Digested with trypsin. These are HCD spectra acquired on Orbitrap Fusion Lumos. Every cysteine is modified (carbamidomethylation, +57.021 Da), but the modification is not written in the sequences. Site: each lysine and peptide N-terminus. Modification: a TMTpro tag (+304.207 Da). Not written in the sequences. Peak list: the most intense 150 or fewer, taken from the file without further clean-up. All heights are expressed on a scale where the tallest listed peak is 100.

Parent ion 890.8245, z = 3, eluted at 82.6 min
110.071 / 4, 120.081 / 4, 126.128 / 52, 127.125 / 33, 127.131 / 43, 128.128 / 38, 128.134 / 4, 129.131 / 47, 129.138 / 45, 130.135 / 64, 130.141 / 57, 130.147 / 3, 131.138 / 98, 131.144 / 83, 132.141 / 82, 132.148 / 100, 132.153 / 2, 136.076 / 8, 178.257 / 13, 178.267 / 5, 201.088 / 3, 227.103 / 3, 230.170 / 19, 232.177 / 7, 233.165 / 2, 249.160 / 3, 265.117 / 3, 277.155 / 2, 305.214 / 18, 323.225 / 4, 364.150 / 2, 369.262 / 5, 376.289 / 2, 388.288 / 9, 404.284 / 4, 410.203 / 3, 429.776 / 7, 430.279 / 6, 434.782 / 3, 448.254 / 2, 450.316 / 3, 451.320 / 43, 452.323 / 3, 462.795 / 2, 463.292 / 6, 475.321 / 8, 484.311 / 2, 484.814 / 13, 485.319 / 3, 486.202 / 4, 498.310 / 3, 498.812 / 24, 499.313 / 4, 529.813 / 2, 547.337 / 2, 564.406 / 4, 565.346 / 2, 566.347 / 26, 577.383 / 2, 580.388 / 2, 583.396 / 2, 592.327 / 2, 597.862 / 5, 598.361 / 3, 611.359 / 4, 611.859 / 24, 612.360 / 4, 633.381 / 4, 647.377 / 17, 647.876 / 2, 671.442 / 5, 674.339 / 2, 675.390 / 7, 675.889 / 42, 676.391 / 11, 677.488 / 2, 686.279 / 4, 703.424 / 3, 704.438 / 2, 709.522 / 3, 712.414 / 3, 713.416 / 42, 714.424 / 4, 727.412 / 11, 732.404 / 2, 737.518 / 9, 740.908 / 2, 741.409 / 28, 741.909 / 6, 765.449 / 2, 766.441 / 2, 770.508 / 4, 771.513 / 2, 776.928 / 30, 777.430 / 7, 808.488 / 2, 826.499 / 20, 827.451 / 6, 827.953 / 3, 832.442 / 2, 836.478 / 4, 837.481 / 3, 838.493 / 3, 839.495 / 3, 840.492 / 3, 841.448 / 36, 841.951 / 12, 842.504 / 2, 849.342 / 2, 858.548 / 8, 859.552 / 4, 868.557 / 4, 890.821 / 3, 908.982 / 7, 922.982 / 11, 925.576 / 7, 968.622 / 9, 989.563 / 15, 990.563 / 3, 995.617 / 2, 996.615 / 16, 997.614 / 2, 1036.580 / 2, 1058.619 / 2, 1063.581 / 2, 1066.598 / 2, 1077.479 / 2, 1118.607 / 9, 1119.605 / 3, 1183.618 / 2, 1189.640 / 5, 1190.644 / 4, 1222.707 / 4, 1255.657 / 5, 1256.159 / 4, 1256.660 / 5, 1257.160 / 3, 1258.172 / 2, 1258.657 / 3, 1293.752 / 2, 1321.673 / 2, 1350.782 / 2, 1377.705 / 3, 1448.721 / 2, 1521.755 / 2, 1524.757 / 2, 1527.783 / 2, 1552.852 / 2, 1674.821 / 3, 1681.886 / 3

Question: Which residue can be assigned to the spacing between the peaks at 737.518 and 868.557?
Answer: The gap equals 131.039 and corresponds to methionine (M), which has a residue mass of 131.040.

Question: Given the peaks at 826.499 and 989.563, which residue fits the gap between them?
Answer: The gap equals 163.064 and corresponds to tyrosine (Y), which has a residue mass of 163.063.

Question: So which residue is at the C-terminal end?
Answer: K, lysine.

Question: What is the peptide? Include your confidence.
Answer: KMGAPEAGMAEYLFDK
Confidence: secure
Next best: n/a

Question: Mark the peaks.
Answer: 120.081 Imm-F | 126.128 reporter ion | 127.125 reporter ion | 127.131 reporter ion | 128.128 reporter ion | 128.134 reporter ion | 129.131 reporter ion | 129.138 reporter ion | 130.135 reporter ion | 130.141 reporter ion | 130.147 reporter ion | 131.138 reporter ion | 131.144 reporter ion | 132.141 reporter ion | 132.148 reporter ion | 132.153 reporter ion | 136.076 Imm-Y | 201.088 internal EA | 227.103 internal PE | 249.160 internal YL-28 | 277.155 internal YL | 305.214 tag ion | 364.150 internal AEY | 369.262 b1^2 | 434.782 b2^2 | 451.320 y1 | 452.323 y1 M+1 | 463.292 b3^2 | 486.202 internal PEAGM | 498.812 b4^2 | 499.313 b4^2 M+1 | 547.337 b5^2 | 566.347 y2 | 611.859 b6^2 | 612.360 b6^2 M+1 | 647.377 b7^2 | 647.876 b7^2 M+1 | 675.889 b8^2 | 676.391 b8^2 M+1 | 709.522 a1 | 713.416 y3 | 714.424 y3 M+1 | 732.404 b9-18^2 | 737.518 b1 | 741.409 b9^2 | 741.909 b9^2 M+1 | 776.928 b10^2 | 777.430 b10^2 M+1 | 808.488 y4-18 | 826.499 y4 | 832.442 b11-18^2 | 841.448 b11^2 | 841.951 b11^2 M+1 | 868.557 b2 | 890.821 parent^3 | 922.982 b12^2 | 925.576 b3 | 968.622 a4 | 989.563 y5 | 990.563 y5 M+1 | 996.615 b4 | 997.614 b4 M+1 | 1118.607 y6 | 1119.605 y6 M+1 | 1189.640 y7 | 1190.644 y7 M+1 | 1222.707 b6 | 1293.752 b7 | 1350.782 b8 | 1377.705 y9 | 1552.852 b10 | 1681.886 b11